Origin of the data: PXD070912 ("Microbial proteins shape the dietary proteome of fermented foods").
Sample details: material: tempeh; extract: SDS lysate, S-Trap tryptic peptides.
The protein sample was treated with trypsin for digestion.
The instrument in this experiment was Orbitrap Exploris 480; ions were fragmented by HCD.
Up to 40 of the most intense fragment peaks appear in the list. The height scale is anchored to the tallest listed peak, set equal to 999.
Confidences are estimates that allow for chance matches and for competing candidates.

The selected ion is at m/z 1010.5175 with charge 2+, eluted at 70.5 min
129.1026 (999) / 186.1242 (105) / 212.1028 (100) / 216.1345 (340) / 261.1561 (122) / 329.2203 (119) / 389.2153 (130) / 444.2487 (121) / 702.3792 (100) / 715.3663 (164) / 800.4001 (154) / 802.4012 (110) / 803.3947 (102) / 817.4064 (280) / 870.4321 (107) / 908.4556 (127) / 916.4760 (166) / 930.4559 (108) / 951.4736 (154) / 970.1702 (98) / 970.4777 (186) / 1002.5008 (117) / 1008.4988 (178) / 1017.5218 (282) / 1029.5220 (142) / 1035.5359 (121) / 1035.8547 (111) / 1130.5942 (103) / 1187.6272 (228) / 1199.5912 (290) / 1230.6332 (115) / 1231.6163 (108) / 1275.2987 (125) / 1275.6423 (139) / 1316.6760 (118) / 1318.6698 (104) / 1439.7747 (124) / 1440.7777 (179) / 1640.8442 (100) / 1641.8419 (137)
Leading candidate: HLEPNLEGLTVDEAIQNK
Match probability: 0.99
Modifications: none
Formula: C87H142N24O31
Theoretical neutral mass: 2019.0273 Da
Mass error: -3.4 ppm
Backbone bonds with an ion: 9 of 17
Precursor neutral mass: 2019.020 Da
Specificity: one end was not made by the enzyme
Order taken from the database: H1-E3, P4-L6, G8-L9, E13-I15, N17-K18
Peak labels: 129.1026 -> y1-H2O; 261.1561 -> y2; 389.2153 -> y3; 702.3792 -> y6; 817.4064 -> y7; 916.4760 -> y8; 1017.5218 -> y9; 1187.6272 -> y11; 1316.6760 -> y12; 1318.6698 -> b12; 1640.8442 -> y15; 1641.8419 -> y15 isotope